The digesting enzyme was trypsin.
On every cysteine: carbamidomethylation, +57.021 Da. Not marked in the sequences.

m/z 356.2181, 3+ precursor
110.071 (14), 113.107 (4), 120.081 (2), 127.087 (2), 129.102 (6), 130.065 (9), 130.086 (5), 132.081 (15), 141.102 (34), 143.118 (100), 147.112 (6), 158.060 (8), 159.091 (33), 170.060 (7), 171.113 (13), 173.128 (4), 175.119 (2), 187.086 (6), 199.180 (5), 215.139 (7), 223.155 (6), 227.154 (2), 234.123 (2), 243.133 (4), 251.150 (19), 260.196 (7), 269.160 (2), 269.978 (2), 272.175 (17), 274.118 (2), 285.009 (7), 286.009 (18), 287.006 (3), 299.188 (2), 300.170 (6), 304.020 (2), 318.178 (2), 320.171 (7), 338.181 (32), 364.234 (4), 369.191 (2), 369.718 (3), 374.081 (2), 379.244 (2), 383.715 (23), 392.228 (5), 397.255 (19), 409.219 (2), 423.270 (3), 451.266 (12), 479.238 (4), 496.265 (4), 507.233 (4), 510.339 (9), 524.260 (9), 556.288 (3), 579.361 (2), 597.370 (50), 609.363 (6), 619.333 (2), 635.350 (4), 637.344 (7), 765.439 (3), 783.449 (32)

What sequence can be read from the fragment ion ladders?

The precursor sits at m/z 356.2181 with charge 3+, so the neutral mass is 1065.632 Da.

With water plus a proton (19.018) as the starting point, the y ladder from the C-terminus reads:
y1 147.112: +128.094 = K
y2 260.196: +113.084 = L/I
y3 397.255: +137.059 = H
y4 510.339: +113.084 = L/I
y5 597.370: +87.031 = S
y6 783.449: +186.079 = W
Delta mass, final y ion to intact peptide (MH+): 283.19 = residues not identified by this step

Reading, N- to C-terminus: [283.19]WSLHLK (unresolved stretches are given as masses). Mass does not tell L from I, so L stands for either.

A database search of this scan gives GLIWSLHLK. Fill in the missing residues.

283.19 Da is GLI, whose residues add up to 283.190.
Calculated mass 1065.634 Da; observed 1065.632 Da.

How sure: very high, 99%
Fragment annotation: 147.112 y1+ +K | 260.196 y2+ +L | 397.255 y3+ +H | 510.339 y4+ +L | 597.370 y5+ +S | 299.188 y5++ | 783.449 y6+ +W | 392.228 y6++ | 171.113 b2+ +GL | 129.102 y1-H2O+ | 130.086 y1-NH3+ | 379.244 y3-H2O+ | 579.361 y5-H2O+ | 765.439 y6-H2O+ | 383.715 y6-NH3++ | 143.118 a2+ | 223.155 int LH-CO | 251.150 int LH | 272.175 int IW-CO | 274.118 int WS | 300.170 int IW | 320.171 int SLH-H2O | 338.181 int SLH | 364.234 int LHL | 451.266 int SLHL | 524.260 int WSLH | 110.071 H immonium | 159.091 W immonium